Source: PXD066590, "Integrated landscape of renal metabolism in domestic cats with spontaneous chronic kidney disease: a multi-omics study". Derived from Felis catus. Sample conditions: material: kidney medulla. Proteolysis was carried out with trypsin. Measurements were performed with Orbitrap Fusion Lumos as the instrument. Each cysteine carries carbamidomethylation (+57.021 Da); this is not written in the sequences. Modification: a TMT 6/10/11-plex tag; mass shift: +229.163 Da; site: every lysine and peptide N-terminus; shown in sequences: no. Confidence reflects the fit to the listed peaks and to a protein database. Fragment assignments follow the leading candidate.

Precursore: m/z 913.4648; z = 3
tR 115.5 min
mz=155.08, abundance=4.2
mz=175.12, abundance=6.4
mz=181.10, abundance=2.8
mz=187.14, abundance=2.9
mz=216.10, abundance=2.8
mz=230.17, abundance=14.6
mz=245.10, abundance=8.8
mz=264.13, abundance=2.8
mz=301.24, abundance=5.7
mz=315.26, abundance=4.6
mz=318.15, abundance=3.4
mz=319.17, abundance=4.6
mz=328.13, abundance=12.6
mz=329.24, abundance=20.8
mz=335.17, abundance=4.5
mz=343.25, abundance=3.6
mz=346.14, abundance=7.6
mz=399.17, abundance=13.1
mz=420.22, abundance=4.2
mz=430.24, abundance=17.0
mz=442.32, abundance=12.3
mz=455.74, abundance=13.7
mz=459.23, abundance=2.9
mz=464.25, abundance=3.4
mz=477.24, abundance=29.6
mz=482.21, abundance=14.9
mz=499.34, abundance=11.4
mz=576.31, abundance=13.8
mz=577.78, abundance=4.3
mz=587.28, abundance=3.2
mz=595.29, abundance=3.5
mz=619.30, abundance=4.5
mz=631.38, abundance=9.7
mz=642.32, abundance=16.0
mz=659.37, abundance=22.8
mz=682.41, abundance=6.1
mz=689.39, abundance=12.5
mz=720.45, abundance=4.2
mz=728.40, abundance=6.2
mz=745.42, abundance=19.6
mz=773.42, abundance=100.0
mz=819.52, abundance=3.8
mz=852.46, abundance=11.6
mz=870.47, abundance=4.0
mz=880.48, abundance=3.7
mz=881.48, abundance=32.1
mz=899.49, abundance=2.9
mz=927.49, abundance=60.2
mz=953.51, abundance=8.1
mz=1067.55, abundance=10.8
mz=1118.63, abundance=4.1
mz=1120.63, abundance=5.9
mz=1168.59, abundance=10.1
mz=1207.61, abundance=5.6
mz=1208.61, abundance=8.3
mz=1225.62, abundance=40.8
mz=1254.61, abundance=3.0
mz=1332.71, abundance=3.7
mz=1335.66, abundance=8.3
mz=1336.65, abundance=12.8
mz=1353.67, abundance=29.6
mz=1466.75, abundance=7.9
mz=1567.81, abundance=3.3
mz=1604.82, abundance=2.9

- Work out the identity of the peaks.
  175.12: y1 +R; 319.17: y3 +GS; 420.22: y4 +T; 477.24: y5 +G; 576.31: y6 +V; 689.39: y7 +L; 852.46: y8 +Y; 953.51: y9 +T; 1067.55: y10 +N; 1168.59: y11 +T; 1225.62: y12 +G; 1353.67: y13 +Q; 1466.75: y14 +L; 1567.81: y15 +T; 329.24: b1 +V; 442.32: b2 +L; 499.34: b3 +G; 659.37: b4 +C; 773.42: b5 +N; 870.47: b6 +P; 927.49: b7 +G; 459.23: y5-H2O; 1207.61: y12-H2O; 1335.66: y13-H2O; 1336.65: y13-NH3; 1254.61: b10-H2O; 301.24: a1; 631.38: a4; 745.42: a5; 899.49: a7; 155.08: internal PG; 216.10: internal TN; 245.10: internal PM[+15.9949]; 328.13: internal PM[+15.9949]T-H2O; 346.14: internal PM[+15.9949]T; 399.17: internal PGPM[+15.9949]; 587.28: internal PM[+15.9949]TLQ; 230.17: tag ion; 1208.61: y12-H2O isotope

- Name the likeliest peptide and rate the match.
  VLGCNPGPM[+15.9949]TLQGTNTYLVGTGSR
Conf.: confident
Runners-up: none
Probable co-eluting peptide: LYTLVM[+15.9949]TDPDAPSR, 2+, precursor 912.48. Ions: 430.24: y4; 642.32: y6; 720.45: b4; 819.52: b5